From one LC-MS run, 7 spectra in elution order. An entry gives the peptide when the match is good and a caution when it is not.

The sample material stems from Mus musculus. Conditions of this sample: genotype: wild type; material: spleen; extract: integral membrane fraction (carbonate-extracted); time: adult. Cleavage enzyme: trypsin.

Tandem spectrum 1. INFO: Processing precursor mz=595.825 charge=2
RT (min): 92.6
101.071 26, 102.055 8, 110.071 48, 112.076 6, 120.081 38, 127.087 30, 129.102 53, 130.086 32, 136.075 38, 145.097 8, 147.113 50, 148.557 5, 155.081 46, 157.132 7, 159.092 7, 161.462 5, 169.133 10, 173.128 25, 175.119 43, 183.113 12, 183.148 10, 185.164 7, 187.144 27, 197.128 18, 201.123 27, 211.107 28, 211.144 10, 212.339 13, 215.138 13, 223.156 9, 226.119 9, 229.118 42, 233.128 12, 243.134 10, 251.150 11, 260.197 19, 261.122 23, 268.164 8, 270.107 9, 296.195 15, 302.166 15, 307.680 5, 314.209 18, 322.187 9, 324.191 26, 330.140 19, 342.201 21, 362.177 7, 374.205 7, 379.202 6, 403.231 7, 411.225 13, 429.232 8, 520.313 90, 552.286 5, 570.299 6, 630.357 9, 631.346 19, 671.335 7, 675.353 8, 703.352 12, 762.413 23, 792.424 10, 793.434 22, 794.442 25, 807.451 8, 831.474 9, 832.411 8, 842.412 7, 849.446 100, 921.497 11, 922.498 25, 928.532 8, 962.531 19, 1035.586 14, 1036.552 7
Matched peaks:
- y1+ +K, 147.113
- y2+ +I, 260.197
- y4+ +PY, 520.313
- y6+ +NQ, 762.413
- y7+ +S, 849.446
- y8+ +L, 962.531
- b2+ +(+27.99)-VT, 229.118
- b3+ +L, 342.201
- b4+ +S, 429.232
- b6+ +NQ, 671.335
- y1-H2O+, 129.102
- y1-NH3+, 130.086
- y5-NH3+, 631.346
- b2-H2O+, 211.107
- b3-H2O+, 324.191
- b4-H2O+, 411.225
- a2+, 201.123
- a3+, 314.209
- TL-CO internal, 187.144
- TL-H2O internal, 197.128
- TL internal, 215.138
- QP internal, 226.119
- PY-CO internal, 233.128
- PY internal, 261.122
- SNQ internal, 330.140
- PYI internal, 374.205
- Imm-Q, 101.071
- Imm-Y, 136.075
Peptide matches:
#1 (+27.99)-VTLSNQPYIK (prob. 0.85)
#2 VT(+27.99)LSNQPYIK (prob. 0.05)
The site of the modification is ambiguous.

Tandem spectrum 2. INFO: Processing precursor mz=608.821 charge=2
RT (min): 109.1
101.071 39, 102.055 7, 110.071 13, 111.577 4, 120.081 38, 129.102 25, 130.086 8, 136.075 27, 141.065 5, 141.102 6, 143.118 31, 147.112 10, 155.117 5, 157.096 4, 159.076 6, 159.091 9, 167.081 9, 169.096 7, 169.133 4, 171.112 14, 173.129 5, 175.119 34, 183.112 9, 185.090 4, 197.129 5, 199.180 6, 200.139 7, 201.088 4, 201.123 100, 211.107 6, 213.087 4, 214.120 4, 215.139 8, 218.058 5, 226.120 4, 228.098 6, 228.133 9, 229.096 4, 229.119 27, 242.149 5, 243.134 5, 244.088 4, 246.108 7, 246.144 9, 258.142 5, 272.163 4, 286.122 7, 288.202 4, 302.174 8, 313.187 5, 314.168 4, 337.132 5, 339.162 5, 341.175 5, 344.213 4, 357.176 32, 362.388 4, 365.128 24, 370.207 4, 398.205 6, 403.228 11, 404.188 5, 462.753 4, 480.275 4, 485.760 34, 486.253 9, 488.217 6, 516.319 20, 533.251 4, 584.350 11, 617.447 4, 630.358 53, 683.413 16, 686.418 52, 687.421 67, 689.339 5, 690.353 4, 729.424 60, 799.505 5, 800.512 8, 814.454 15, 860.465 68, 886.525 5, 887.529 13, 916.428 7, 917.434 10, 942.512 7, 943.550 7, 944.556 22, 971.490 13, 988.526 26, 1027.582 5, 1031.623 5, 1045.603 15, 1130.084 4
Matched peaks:
- y1+ +R, 175.119
- y2+ +L, 288.202
- y3+ +S(+27.99), 403.228
- y4+ +I, 516.319
- y5+ +N, 630.358
- y6+ +V, 729.424
- y7+ +M, 860.465
- y8+ +Q, 988.526
- b2+ +DL, 229.119
- b3+ +Q, 357.176
- b4+ +M, 488.217
- y8-NH3+, 971.490
- y8-H2O++, 485.760
- y8-NH3++, 486.253
- b2-H2O+, 211.107
- b3-H2O+, 339.162
- a2+, 201.123
- Imm-Q, 101.071
Peptide matches:
#1 DLQMVNIS(+27.99)LR (prob. 0.90)

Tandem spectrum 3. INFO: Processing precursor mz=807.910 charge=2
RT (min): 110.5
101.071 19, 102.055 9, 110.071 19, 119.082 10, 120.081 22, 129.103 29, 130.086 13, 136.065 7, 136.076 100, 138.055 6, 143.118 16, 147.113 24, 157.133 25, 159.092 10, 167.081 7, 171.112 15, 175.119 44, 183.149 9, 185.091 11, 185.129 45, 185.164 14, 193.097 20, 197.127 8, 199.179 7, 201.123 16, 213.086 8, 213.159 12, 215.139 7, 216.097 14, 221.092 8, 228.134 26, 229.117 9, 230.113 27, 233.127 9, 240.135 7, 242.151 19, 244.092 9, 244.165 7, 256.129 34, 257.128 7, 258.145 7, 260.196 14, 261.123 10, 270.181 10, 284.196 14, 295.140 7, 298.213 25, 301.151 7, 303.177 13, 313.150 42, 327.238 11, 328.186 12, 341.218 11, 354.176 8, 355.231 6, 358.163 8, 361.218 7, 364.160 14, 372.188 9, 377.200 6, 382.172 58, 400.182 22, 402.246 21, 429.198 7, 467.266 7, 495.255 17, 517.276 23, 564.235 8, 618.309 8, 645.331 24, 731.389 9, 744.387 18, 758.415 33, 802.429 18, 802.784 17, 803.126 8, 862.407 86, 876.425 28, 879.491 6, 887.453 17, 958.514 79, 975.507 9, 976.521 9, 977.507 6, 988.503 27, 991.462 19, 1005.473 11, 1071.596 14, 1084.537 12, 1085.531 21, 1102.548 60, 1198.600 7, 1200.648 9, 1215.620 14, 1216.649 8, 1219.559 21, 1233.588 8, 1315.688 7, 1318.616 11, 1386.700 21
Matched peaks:
- y1+ +R, 175.119
- y2+ +Q, 303.177
- y3+ +V, 402.246
- y4+ +D, 517.276
- y5+ +Q, 645.331
- y6+ +L, 758.415
- y7+ +E, 887.453
- y8+ +T, 988.503
- y9+ +N, 1102.548
- b2+ +(+27.99)-NL, 256.129
- b3+ +G, 313.150
- b4+ +S, 400.182
- y9-H2O+, 1084.537
- y9-NH3+, 1085.531
- y10-NH3+, 1198.600
- b3-H2O+, 295.140
- b4-H2O+, 382.172
- b5-H2O+, 495.255
- a2+, 228.134
- a4+, 372.188
- LGS-H2O internal, 240.135
- LGS internal, 258.145
- Imm-Q, 101.071
- Imm-E, 102.055
Peptide matches:
#1 (+27.99)-NLGSINTELQDVQR (prob. 0.90)

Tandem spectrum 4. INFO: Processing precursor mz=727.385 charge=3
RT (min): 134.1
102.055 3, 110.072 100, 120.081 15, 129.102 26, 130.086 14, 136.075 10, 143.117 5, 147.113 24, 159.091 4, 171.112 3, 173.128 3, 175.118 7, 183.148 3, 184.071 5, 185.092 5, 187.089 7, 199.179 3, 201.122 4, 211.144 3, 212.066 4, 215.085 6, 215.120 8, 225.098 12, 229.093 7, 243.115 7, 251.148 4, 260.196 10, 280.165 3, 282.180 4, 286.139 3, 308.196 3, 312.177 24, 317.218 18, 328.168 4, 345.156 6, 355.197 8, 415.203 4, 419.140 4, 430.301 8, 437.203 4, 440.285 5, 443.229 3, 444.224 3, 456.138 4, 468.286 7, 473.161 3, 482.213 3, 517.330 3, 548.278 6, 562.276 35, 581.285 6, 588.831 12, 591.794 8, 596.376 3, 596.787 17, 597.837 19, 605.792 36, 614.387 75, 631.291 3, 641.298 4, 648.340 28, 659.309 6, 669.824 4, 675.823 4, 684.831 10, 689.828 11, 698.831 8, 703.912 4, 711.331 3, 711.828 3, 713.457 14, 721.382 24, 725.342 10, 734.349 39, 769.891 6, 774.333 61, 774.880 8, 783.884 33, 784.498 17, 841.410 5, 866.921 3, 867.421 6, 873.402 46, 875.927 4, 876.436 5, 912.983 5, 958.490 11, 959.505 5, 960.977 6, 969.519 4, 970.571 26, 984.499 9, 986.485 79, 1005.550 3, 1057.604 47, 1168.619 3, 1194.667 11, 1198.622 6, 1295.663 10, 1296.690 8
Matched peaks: no ion series assigned
Peptide matches: not identified

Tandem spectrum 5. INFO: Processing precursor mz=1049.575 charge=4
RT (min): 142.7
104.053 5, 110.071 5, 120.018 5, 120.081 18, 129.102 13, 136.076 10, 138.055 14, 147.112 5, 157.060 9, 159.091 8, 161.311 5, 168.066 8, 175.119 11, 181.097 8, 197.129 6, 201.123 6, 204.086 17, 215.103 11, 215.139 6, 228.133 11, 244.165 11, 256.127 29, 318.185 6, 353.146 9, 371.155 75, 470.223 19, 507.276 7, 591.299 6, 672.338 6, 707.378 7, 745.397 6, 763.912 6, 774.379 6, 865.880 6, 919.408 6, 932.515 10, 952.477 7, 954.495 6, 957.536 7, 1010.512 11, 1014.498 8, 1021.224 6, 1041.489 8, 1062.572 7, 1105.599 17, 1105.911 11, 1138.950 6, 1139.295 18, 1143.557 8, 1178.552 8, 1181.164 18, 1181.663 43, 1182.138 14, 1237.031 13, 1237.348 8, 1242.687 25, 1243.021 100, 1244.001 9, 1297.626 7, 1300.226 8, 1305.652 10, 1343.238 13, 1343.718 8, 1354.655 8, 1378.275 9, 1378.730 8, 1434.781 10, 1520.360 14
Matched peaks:
- y1+ +K, 147.112
- y5+, 507.276
- y22++, 1181.164
- y33+++, 1138.950
- y36+++ +PTL, 1242.687
- b1+ +(+27.99)-Q, 157.060
- b2+ +V, 256.127
- b3+ +D, 371.155
- b4+ +V, 470.223
- b10+, 1010.512
- y1-H2O+, 129.102
- b3-H2O+, 353.146
- a2+, 228.133
- Imm-H, 110.071
- Imm-F, 120.081
- y22++ 13C, 1181.663
- y36+++ 13C, 1243.021
Peptide matches:
#1 (+27.99)-QVDVPTLTGAFGILASHVPTLQVLRPGLVVVHTEDGTTTK (prob. 0.40)

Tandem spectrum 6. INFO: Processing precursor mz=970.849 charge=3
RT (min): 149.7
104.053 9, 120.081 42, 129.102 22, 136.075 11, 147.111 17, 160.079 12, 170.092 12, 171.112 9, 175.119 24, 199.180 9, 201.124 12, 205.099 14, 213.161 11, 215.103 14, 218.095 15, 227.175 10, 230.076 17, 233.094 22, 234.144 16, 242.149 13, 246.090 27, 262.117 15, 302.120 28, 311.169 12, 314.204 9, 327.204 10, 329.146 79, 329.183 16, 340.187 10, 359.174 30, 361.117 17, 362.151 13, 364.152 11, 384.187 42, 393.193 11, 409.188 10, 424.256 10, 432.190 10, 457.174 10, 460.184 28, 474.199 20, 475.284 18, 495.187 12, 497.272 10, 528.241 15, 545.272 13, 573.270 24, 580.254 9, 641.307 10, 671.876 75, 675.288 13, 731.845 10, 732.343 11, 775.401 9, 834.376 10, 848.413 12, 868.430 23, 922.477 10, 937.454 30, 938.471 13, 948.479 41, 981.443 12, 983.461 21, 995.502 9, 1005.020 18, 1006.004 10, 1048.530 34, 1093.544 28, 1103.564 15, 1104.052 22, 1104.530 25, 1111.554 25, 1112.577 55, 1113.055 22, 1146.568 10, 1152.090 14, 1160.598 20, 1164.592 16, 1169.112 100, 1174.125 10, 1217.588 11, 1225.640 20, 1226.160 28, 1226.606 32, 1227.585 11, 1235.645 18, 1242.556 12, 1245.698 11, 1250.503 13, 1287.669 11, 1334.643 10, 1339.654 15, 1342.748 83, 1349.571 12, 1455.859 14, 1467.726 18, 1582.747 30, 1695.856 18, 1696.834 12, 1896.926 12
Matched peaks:
- y1+ +K, 147.111
- y7+, 775.401
- y8+ +F, 922.477
- y11+ +PII, 1245.698
- y12+ +P, 1342.748
- y12++, 671.876
- y13+ +L, 1455.859
- b2+ +MT, 233.094
- b4+ +FD, 495.187
- b7+ +PEI, 834.376
- b8+ +F, 981.443
- b10+ +FN, 1242.556
- y1-H2O+, 129.102
- y6-NH3++, 311.169
- b3-H2O+, 362.151
- a2+, 205.099
- Imm-M, 104.053
- Imm-F, 120.081
- Imm-Y, 136.075
Peptide matches:
#1 MTFDPEIFFNVLLPPIIFHAGYSLK with an M+1 precursor (prob. 0.90)

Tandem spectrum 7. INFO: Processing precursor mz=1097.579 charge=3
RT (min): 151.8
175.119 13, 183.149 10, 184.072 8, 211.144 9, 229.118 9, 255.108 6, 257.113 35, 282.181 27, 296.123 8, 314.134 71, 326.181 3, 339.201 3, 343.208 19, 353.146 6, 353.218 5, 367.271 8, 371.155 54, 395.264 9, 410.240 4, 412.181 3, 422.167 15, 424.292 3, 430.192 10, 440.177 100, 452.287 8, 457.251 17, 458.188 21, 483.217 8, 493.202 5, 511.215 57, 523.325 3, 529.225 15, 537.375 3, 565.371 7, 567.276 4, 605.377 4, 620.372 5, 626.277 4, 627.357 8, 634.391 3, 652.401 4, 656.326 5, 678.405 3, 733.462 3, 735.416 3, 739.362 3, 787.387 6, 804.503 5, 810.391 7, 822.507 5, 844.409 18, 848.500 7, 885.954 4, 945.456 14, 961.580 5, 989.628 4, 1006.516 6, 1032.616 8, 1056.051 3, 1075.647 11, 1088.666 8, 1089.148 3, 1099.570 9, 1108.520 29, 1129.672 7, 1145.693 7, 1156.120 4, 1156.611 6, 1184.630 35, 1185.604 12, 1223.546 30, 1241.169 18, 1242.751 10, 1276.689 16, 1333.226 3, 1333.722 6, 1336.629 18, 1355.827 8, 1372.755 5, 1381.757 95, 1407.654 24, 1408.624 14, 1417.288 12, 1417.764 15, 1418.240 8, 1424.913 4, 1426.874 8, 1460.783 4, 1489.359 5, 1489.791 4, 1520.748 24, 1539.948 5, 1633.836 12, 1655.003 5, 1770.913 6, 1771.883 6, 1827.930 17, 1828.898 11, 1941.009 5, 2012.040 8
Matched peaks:
- y1+ +R, 175.119
- y3+ +PA, 343.208
- y4+ +N, 457.251
- y6+ +GI, 627.357
- y7+ +C(+57.02), 787.387
- y8+ +G, 844.409
- y9+ +T, 945.456
- y10+ +Y, 1108.520
- y11+ +D, 1223.546
- y12+ +I, 1336.629
- y13+ +A, 1407.654
- y14+ +L, 1520.748
- y15+ +L, 1633.836
- y16+ +H, 1770.913
- y16++, 885.954
- y17+ +G, 1827.930
- y18+ +L, 1941.009
- y19+ +A, 2012.040
- y19++, 1006.516
- y20++ +V, 1056.051
- y21++ +S, 1099.570
- y22++ +L, 1156.120
- y23++ +G, 1184.630
- y24++ +I, 1241.169
- y25++ +A, 1276.689
- y26++ +L, 1333.226
- y27++ +P, 1381.757
- y28++ +A, 1417.288
- y29++ +S, 1460.783
- b2+ +(+27.99)-DL, 257.113
- b3+ +G, 314.134
- b4+ +G, 371.155
- b5+ +S, 458.188
- b6+ +A, 529.225
- b7+ +P, 626.277
- b8+ +L, 739.362
- b9+ +A, 810.391
- y3-NH3+, 326.181
- y27-H2O++, 1372.755
- b3-H2O+, 296.123
- b4-H2O+, 353.146
- b5-H2O+, 440.177
- b6-H2O+, 511.215
- a2+, 229.118
- a5+, 430.192
- PL-CO internal, 183.149
- PL internal, 211.144
- APL internal, 282.181
- APLA internal, 353.218
- PLAI internal, 395.264
- PLAIG internal, 452.287
- PLAIGL internal, 565.371
- y26++ 13C, 1333.722
Peptide matches:
#1 (+27.99)-DLGGSAPLAIGLSVALGHLLAIDYTGC(+57.02)GINPAR (prob. 0.90)